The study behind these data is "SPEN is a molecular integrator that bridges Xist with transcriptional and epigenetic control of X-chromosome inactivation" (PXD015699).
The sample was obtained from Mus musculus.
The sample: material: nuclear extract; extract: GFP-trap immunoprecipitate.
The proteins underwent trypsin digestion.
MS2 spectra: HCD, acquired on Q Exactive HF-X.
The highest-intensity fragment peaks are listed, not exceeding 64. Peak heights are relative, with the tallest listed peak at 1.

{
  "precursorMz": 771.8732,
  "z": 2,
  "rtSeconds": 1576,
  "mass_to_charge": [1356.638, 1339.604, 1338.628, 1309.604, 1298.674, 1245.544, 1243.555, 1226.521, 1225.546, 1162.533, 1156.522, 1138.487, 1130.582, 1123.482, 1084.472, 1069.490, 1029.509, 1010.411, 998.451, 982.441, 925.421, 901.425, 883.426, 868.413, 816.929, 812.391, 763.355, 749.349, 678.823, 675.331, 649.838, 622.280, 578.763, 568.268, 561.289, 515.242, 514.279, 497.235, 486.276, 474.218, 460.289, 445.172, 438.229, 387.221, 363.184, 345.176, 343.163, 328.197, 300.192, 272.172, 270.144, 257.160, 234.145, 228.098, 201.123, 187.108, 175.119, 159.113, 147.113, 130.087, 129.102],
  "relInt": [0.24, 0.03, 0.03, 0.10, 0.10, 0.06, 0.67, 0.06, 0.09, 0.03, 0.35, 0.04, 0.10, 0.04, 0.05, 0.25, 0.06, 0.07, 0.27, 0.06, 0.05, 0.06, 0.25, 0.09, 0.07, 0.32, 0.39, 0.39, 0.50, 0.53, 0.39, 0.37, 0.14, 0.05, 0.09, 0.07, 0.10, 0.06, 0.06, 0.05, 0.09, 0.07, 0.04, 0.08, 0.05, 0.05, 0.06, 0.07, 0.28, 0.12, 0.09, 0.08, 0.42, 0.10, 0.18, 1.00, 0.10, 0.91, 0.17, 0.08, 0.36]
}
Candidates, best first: {"SVISSADAHGGPTESK": "high"}
Calculated mass: 1541.7322 Da | Intensity explained: 75% | Order taken from the database: S1-V2, P12-T13
Ions assigned: [(129.102, "y1-H2O"), (130.087, "y1-NH3"), (147.113, "y1"), (159.113, "a2"), (187.108, "b2"), (201.123, "int. IS"), (234.145, "y2"), (300.192, "b3"), (345.176, "y3-H2O"), (363.184, "y3"), (387.221, "b4"), (561.289, "y5"), (578.763, "y12(2+)"), (622.280, "y13(2+)"), (675.331, "y7"), (678.823, "y14(2+)"), (763.355, "precursor-NH3(2+)"), (812.391, "y8"), (868.413, "b9"), (883.426, "y9"), (998.451, "y10"), (1069.490, "y11"), (1156.522, "y12"), (1225.546, "y13-H2O"), (1226.521, "y13-NH3"), (1243.555, "y13"), (1309.604, "b14"), (1338.628, "y14-H2O"), (1339.604, "y14-NH3"), (1356.638, "y14")]